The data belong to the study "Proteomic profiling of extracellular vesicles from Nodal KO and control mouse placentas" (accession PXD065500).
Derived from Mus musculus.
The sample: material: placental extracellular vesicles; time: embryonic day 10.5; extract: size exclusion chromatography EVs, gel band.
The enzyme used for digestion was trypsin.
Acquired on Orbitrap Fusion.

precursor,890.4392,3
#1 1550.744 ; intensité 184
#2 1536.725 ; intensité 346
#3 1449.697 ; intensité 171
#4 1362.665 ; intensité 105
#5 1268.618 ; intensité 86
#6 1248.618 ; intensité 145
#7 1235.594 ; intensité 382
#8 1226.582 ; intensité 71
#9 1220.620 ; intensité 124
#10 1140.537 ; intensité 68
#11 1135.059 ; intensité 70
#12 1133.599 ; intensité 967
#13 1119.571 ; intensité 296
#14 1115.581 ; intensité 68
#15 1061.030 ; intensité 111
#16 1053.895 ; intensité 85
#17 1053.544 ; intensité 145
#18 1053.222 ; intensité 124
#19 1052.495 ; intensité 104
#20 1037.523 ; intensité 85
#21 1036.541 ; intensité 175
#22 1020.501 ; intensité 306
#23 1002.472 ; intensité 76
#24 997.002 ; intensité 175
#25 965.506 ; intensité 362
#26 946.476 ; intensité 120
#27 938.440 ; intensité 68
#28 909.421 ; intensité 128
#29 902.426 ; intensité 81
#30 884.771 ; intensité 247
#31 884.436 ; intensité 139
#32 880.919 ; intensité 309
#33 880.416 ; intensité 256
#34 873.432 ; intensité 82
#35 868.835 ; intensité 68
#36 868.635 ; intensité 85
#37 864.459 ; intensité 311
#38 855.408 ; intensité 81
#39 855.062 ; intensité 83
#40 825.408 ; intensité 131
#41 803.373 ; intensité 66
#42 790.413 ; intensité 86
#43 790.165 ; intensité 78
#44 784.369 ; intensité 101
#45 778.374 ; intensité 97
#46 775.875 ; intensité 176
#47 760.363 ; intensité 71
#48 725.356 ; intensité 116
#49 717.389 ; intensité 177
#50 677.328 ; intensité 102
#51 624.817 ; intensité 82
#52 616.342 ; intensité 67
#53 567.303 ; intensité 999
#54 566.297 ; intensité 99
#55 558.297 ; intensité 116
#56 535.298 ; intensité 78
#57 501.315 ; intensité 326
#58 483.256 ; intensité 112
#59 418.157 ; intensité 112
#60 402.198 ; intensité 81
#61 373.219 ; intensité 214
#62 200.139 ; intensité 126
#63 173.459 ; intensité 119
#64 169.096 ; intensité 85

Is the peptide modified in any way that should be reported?
No, none.

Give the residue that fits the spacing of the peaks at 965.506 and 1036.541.
Between the peaks lies a gap of 71.035, matching alanine (A), for which the residue mass is 71.037.

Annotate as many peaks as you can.
567.30: y(10)++
1133.60: y(10)
1235.59: y(22)++
965.51: y(8)
1536.73: b(14)
501.32: y(4)
864.46: y(7)
880.92: y(16)-H2O++
1020.50: b(9)
1119.57: b(10)
884.77: p-NH3+++
373.22: y(3)
1550.74: y(14)
717.39: y(6)
775.88: y(14)++
1036.54: y(9)
997.00: y(18)++
1449.70: y(13)
1248.62: y(11)
884.44: p-H2O+++
825.41: y(15)++
200.14: b(2)
1220.62: b(11)
946.48: y(17)++
725.36: y(13)++
558.30: y(10)-H2O++
418.16: internal TSND
483.26: y(8)++
1061.03: y(19)++
1362.67: y(12)
677.33: b(6)
778.37: b(7)
169.10: internal PA
624.82: y(11)++
402.20: b(4)
760.36: b(7)-H2O
1226.58: y(22)-H2O++
1140.54: b(21)-NH3++
1115.58: y(10)-H2O
616.34: y(5)

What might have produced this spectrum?
1) AKSDFQTLEVTSNDPATFTDKPTR (0.99)

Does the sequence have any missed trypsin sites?
Uncut after K2; total 1.

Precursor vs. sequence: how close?
theoretical_mz=890.4400; error=-0.8 ppm.

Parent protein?
Platelet endothelial cell adhesion molecule (Pecam1, Q08481), residues 436 to 459.

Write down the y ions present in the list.
y3, y4, y5, y6, y7, y8, y9, y10, y11, y12, y13, y14, y15, y17, y18, y19 and y22.